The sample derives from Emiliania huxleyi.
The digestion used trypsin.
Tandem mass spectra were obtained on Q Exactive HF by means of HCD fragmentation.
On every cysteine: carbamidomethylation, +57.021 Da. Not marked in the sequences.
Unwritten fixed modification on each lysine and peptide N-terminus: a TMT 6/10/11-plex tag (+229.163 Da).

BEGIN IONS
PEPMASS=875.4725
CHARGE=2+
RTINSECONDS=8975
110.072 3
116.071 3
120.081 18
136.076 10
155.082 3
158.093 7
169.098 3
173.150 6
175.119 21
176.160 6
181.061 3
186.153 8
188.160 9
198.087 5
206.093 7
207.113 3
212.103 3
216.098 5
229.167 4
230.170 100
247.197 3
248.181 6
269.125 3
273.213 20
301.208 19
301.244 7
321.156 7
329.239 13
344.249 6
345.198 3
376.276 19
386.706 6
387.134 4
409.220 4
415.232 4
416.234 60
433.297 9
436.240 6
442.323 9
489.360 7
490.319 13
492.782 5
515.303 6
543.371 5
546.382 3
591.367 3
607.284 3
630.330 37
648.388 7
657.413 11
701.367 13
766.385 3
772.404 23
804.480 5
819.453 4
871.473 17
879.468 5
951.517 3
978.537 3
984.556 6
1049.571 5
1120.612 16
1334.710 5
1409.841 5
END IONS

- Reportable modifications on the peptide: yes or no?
  No, none.

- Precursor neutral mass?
  1748.930 Da, the result of (m/z minus 1.00728) times 2.

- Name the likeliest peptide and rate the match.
  ADVDAAVLAANTAYR (99%)

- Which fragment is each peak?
  imm. Y (136.076), y1-NH3 (158.093), y1 (175.119), internal NT-H2O (198.087), internal NT (216.098), intact tag (230.170), a1 (273.213), b1 (301.208), y2-NH3 (321.156), y3 (409.220), b2 (416.234), b3 (515.303), y5-NH3 (607.284), b4 (630.330), b5 (701.367), y7 (766.385), b6 (772.404), b7 (871.473), y8 (879.468), y9 (978.537), b8 (984.556), y10 (1049.571), y11 (1120.612), y13 (1334.710)

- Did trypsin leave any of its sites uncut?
  No site was missed.

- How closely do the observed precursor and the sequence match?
  Calculated m/z: 875.4703; error: +2.5 ppm.

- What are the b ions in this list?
  b1, b2, b3, b4, b5, b6, b7 and b8.

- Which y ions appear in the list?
  y1, y3, y7, y8, y9, y10, y11 and y13.